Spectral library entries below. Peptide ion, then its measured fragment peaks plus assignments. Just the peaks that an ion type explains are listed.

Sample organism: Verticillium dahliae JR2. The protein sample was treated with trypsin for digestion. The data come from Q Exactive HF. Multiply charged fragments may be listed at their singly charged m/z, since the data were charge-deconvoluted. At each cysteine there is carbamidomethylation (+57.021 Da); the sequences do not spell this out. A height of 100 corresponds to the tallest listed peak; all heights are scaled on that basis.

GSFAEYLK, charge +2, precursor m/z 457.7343
* 84.045 (1) (immonium E-H2O)
* 84.081 (8) (immonium K-NH3)
* 86.097 (24) (immonium L/I)
* 117.066 (19) (a2)
* 120.081 (100) (immonium F)
* 127.050 (2) (b2-H2O)
* 129.102 (18) (y1-H2O)
* 130.086 (10) (y1-NH3)
* 136.076 (10) (immonium Y)
* 145.060 (15) (b2)
* 147.113 (19) (y1)
* 173.091 (1) (internal AE-CO)
* 191.118 (12) (internal FA-CO)
* 201.087 (5) (internal AE)
* 207.113 (12) (internal SF-CO)
* 219.113 (9) (internal FA)
* 235.108 (2) (internal SF)
* 260.197 (16) (y2)
* 274.119 (8) (b3-H2O)
* 292.130 (2) (b3)
* 293.113 (2) (internal EY)
* 348.154 (7) (internal FAE)
* 364.150 (13) (internal AEY)
* 385.707 (2) (y6^2+)
* 423.260 (13) (y3)
* 448.732 (2) (p-H2O^2+)
* 477.234 (1) (internal AEYL)
* 511.220 (2) (internal FAEY)
* 534.293 (6) (y4-H2O)
* 552.303 (17) (y4)
* 623.340 (41) (y5)
* 770.407 (16) (y6)
Probability correct: 99%